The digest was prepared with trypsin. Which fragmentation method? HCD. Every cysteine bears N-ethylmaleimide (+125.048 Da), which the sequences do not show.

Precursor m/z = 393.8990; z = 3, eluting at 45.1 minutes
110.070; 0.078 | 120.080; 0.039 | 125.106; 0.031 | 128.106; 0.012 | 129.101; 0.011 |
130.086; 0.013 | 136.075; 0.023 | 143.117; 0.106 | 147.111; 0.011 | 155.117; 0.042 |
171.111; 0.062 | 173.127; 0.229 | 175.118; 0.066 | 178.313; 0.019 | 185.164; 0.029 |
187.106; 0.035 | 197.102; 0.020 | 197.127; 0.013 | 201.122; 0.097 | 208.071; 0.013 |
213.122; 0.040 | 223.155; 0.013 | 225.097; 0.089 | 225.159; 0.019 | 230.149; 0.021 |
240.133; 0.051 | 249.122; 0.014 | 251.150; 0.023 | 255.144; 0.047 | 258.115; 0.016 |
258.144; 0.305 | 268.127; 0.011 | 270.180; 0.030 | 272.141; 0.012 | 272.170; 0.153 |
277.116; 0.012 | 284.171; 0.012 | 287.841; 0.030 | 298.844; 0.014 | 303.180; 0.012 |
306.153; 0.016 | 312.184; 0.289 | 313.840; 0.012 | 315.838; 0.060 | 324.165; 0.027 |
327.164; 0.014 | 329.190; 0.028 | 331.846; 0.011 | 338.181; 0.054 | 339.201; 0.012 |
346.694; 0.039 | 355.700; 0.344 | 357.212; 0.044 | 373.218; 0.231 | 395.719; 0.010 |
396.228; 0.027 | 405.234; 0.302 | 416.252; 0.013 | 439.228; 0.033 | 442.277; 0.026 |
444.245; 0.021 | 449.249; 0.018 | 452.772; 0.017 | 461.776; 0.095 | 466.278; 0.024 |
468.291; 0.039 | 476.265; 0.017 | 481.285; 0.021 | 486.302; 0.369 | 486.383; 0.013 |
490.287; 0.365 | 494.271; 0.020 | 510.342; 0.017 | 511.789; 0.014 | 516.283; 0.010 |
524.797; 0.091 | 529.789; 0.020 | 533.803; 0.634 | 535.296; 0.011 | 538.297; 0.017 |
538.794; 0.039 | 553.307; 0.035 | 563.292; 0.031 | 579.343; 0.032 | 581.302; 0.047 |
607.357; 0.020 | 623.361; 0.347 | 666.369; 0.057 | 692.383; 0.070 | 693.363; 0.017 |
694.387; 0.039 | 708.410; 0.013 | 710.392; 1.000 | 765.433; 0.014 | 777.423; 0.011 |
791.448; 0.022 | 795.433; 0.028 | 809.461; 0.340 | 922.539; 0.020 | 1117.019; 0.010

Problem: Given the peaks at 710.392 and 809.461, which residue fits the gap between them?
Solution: Difference 99.069, in line with valine (V) (residue mass 99.068).

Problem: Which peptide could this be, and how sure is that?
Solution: LSGLVSHLTPR - 0.99

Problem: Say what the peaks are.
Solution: 710.392 -> y6, 533.803 -> y10^2, 486.302 -> y4, 490.287 -> y9^2, 623.361 -> y5, 355.700 -> y6^2, 809.461 -> y7, 258.144 -> b3, 405.234 -> y7^2, 312.184 -> y5^2, 373.218 -> y3, 173.127 -> a2, 272.170 -> y2, 143.117 -> internal GL-CO, 201.122 -> b2, 461.776 -> y8^2, 524.797 -> y10-H2O^2, 225.097 -> internal SH, 110.070 -> Imm-H, 692.383 -> y6-H2O, 175.118 -> y1, 171.111 -> internal GL, 338.181 -> internal SHL, 240.133 -> b3-H2O, 255.144 -> y2-NH3, 357.212 -> internal SGLV, 694.387 -> b7, 346.694 -> y6-H2O^2, 468.291 -> y4-H2O, 187.106 -> internal VS, 439.228 -> internal SHLT, 270.180 -> internal GLV, 396.228 -> y7-H2O^2, 324.165 -> internal VSH, 251.150 -> internal HL, 791.448 -> y7-H2O, 230.149 -> a3, 481.285 -> y9-H2O^2, 922.539 -> y8, 197.102 -> internal SH-CO, 449.249 -> internal HLTP, 693.363 -> y6-NH3, 452.772 -> y8-H2O^2, 306.153 -> internal VSH-H2O, 223.155 -> internal HL-CO, 303.180 -> y5-H2O^2

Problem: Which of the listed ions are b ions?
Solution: b2, b3 and b7.